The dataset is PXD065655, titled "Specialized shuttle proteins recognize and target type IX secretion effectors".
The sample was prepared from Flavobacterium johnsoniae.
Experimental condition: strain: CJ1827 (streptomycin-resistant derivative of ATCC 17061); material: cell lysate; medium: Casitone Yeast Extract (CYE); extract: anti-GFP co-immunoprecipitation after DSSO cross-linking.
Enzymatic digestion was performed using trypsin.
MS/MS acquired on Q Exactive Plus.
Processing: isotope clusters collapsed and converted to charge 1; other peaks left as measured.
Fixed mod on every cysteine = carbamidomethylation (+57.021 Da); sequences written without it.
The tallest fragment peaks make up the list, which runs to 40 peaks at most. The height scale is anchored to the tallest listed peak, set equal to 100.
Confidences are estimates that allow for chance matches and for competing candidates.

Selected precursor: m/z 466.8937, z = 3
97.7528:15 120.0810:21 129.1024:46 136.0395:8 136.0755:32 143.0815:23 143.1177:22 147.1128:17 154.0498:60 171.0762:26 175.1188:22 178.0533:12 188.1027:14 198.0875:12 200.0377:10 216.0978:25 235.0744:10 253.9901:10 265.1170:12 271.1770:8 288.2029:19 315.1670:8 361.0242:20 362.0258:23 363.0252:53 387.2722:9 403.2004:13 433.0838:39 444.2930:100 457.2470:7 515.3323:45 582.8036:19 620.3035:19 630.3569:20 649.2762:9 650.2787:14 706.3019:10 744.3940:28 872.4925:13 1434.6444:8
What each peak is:
- 136.0755: Imm-Y
- 171.0762: b2-64
- 175.1188: y1
- 235.0744: b2
- 271.1770: y2-17
- 288.2029: y2
- 387.2722: y3
- 444.2930: y4
- 515.3323: y5
- 582.8036: y10(2+)
- 630.3569: y6
- 744.3940: y7
- 872.4925: y8
Top hit: SM[Oxidation]YEKNDAGVIR
How sure: 99%
Calculated monoisotopic mass: 1397.6609 Da
Mass error: -1.2 ppm
Cleavages seen: 9 of 11
Measured neutral mass: 1397.659 Da
Order not shown by the fragments: S1-M2, Y3-E4